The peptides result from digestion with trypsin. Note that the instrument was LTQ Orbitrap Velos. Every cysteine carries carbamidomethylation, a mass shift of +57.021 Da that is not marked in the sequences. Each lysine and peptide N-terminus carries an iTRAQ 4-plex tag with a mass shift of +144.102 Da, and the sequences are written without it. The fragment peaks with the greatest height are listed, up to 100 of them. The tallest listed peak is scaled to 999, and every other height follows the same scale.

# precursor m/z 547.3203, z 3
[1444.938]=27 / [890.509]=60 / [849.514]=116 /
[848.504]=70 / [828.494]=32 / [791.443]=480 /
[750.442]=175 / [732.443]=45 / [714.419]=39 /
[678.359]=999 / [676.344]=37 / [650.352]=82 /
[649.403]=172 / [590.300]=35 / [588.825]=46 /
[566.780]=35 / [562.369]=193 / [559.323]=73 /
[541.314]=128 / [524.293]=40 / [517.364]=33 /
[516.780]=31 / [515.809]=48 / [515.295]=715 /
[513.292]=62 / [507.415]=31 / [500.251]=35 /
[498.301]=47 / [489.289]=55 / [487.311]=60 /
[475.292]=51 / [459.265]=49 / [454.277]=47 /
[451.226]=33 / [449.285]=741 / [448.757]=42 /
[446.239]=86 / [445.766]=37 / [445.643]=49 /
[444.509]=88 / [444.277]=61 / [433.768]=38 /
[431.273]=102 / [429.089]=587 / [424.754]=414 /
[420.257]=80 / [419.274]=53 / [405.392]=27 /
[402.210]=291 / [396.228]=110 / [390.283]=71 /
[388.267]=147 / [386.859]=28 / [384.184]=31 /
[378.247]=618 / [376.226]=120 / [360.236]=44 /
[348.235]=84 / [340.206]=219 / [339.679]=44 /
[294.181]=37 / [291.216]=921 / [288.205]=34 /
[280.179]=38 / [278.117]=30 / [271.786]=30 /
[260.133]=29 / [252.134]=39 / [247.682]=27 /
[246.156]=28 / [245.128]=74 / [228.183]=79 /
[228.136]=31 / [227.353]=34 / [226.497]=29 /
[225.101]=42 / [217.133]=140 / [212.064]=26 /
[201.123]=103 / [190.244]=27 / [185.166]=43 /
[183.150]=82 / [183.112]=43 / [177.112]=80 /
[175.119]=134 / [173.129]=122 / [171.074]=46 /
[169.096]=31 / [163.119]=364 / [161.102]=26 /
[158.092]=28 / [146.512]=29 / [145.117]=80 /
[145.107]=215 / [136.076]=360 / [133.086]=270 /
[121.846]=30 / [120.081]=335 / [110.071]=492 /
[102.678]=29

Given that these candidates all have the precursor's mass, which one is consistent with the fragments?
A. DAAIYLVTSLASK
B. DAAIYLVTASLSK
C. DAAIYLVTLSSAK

The answer is DAAIYLVTSLASK, option A. Matched b and y ions: 13 for A, 11 for B and 11 for C.

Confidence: 0.99
Peaks accounted for: 136.076 immonium Y, 173.129 VT-CO internal, 183.112 VT-H2O internal, 201.123 VT internal, 260.133 b1, 291.216 y1, 360.236 y2-H2O, 376.226 YLV internal, 378.247 y2, 402.210 b3, 431.273 y3-H2O, 449.285 y3, 515.295 b4, 541.314 precursor-H2O+++, 562.369 y4, 649.403 y5, 678.359 b5, 732.443 y6-H2O, 750.442 y6, 791.443 b6, 849.514 y7, 890.509 b7